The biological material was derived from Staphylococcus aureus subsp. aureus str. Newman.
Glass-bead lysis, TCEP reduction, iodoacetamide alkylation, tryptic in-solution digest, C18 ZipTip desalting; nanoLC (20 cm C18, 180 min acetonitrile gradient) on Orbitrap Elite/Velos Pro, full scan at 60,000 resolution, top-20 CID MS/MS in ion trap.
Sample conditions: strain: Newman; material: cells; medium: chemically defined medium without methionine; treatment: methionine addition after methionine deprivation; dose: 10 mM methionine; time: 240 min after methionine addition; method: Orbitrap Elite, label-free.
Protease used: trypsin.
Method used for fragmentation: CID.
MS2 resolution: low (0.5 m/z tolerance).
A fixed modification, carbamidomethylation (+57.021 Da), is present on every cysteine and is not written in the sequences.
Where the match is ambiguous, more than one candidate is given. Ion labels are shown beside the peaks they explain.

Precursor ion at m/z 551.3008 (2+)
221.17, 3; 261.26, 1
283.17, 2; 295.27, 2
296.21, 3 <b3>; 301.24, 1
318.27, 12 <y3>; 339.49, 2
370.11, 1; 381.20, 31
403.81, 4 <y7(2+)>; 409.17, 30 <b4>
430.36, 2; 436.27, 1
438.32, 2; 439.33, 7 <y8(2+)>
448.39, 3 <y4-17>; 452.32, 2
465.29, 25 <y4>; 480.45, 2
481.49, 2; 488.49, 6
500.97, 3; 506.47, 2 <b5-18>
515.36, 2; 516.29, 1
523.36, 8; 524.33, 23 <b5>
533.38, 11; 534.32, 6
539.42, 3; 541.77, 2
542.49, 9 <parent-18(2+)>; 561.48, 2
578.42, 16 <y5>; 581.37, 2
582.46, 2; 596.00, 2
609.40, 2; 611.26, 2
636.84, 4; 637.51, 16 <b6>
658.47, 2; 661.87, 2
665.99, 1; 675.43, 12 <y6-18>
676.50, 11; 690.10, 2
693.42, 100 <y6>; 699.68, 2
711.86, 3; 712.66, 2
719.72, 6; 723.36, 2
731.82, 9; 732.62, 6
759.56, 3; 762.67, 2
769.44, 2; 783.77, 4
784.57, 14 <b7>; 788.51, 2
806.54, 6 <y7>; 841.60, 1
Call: [-17.0265]-QLAIDLFGNK (99%)
Intensity explained: 62%; From protein: ATP-dependent Clp protease ATP-binding subunit ClpL (clpL, Q99R88); Residues: 469-478; Species: Staphylococcus aureus